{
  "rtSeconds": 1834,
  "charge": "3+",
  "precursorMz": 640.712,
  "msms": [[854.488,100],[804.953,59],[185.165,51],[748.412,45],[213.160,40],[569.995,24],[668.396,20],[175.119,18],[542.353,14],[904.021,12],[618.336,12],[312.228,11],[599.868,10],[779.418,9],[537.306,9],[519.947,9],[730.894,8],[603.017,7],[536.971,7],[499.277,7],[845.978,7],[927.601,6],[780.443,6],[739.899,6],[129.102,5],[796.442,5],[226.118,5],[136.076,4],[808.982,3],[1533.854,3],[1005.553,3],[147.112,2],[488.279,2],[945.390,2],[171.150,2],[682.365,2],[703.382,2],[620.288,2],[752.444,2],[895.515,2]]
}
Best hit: LVVLC[Carbamidomethyl]HDRPTVTLLKR (99%)
Calculated monoisotopic mass: 1919.1139 Da | Matched intensity: 83% | Cleavages seen: 9 of 15 | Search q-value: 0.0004 | Order not shown by the fragments: P9-K15
Assigned peaks: y14^2 (854.488) | y13^2 (804.953) | a2 (185.165) | y12^2 (748.412) | b2 (213.160) | y14^3 (569.995) | y11^2 (668.396) | y1 (175.119) | y9^2 (542.353) | y15^2 (904.021) | b3 (312.228) | y10^2 (599.868) | y13^3 iso1 (537.306) | y15^3 (603.017) | y13^3 (536.971) | y14-NH3^2 (845.978) | y8 (927.601) | y12-NH3^2 (739.899) | y13-NH3^2 (796.442) | y15-NH3^2 (895.515)

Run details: Proteins were cut into peptides with trypsin. The mass spectrometer used for acquisition was Orbitrap Fusion.